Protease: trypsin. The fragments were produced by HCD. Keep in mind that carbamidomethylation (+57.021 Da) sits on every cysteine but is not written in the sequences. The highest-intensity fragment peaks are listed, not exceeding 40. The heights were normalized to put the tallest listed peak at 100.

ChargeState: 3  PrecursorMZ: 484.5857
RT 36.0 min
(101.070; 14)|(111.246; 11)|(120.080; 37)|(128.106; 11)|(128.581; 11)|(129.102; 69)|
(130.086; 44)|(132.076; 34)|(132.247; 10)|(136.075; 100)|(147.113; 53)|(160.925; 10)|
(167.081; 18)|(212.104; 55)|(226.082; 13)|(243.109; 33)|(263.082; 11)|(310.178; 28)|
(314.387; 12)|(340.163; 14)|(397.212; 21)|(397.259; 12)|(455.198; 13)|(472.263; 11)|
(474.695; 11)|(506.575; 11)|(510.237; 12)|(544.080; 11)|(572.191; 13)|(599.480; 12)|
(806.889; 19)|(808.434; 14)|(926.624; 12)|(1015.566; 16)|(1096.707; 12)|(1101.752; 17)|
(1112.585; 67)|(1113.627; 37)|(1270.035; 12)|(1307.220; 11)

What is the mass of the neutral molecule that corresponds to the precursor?
The m/z less the proton mass (1.00728), all multiplied by 3, is 1450.735 Da.

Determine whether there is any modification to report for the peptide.
The answer is no.

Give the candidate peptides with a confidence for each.
PNQPYRWLSYK
How sure: 99%

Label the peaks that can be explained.
136.08 = imm. Y; 129.10 = y1-18; 1112.59 = y8; 212.10 = b2; 147.11 = y1; 130.09 = y1-17; 243.11 = internal-NQ; 310.18 = y2; 397.21 = y3; 340.16 = b3; 101.07 = imm. Q

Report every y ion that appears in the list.
y1, y2, y3 and y8.

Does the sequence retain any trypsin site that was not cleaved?
1 missed: after R6.

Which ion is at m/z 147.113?
It is y1 at m/z 147.113: the last residue (K), charge 1+.

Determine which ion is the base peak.
The peak at m/z 136.075 is the ion imm. Y, which here means the immonium ion of tyrosine.